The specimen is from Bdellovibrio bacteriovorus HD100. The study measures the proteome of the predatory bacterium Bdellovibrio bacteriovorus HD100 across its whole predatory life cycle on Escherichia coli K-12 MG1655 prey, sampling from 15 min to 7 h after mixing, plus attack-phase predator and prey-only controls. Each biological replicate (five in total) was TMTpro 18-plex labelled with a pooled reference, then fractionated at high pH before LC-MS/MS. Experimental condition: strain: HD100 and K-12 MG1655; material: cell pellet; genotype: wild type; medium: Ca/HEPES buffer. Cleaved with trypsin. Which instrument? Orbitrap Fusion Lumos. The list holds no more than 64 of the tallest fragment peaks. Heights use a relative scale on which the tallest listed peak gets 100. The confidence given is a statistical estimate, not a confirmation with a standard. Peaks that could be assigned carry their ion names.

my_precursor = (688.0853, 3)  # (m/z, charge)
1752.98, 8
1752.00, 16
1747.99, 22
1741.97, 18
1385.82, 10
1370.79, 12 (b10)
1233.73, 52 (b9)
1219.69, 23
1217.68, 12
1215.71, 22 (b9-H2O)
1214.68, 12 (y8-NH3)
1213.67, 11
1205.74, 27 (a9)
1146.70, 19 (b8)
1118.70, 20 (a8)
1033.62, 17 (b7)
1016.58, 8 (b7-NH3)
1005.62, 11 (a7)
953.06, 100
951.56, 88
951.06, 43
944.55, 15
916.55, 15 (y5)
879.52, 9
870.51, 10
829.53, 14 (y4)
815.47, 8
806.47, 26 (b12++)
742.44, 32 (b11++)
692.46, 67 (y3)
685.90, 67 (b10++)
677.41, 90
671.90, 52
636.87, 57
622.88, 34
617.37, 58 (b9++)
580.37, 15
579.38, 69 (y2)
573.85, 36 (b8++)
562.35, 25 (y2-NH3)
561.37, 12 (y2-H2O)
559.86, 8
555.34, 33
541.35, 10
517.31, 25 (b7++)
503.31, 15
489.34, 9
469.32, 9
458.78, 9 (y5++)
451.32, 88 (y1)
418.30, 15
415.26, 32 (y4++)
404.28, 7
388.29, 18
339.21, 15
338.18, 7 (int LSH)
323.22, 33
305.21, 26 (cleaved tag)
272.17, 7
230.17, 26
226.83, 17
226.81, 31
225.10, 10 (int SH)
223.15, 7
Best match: [+304.2071]-RLGLSMALSHLQK[+304.2071]
Confidence: confident, 98%
Chemical formula: C79[13C]14H162N22[15N]4O23S; Intensity explained: 48%; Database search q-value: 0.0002; From protein: Large ribosomal subunit protein uL4 (rplD, P61061); Stretches of unproven order: R1-A7